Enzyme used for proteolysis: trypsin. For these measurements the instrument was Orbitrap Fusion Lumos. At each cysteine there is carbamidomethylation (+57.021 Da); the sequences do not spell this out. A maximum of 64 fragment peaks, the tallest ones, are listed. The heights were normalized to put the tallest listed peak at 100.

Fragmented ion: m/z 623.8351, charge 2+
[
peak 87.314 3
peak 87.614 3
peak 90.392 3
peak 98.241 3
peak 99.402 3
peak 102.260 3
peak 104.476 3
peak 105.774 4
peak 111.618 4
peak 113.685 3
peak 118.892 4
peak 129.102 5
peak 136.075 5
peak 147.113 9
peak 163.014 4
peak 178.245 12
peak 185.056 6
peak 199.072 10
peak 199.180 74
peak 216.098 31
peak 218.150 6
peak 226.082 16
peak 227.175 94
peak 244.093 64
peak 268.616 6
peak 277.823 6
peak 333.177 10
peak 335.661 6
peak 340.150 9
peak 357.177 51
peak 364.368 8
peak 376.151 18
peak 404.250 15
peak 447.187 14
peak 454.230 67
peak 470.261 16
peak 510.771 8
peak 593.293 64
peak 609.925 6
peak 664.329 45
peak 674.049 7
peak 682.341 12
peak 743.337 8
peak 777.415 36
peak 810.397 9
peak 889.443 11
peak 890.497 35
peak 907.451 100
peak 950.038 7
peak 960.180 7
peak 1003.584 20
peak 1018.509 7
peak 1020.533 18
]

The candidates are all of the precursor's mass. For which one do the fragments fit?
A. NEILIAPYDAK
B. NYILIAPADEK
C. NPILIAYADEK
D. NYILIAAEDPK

The peptide is NEILIAPYDAK (A).

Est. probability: 0.99
Peaks accounted for: 129.102 -> y1-H2O; 136.075 -> imm. Y; 147.113 -> y1; 199.180 -> int IL-CO; 216.098 -> a2; 218.150 -> y2; 226.082 -> b2-H2O; 227.175 -> int IL; 244.093 -> b2; 333.177 -> y3; 340.150 -> b3-NH3; 357.177 -> b3; 376.151 -> int PYD; 447.187 -> int APYD; 470.261 -> b4; 593.293 -> y5; 664.329 -> y6; 777.415 -> y7; 890.497 -> y8; 1003.584 -> y9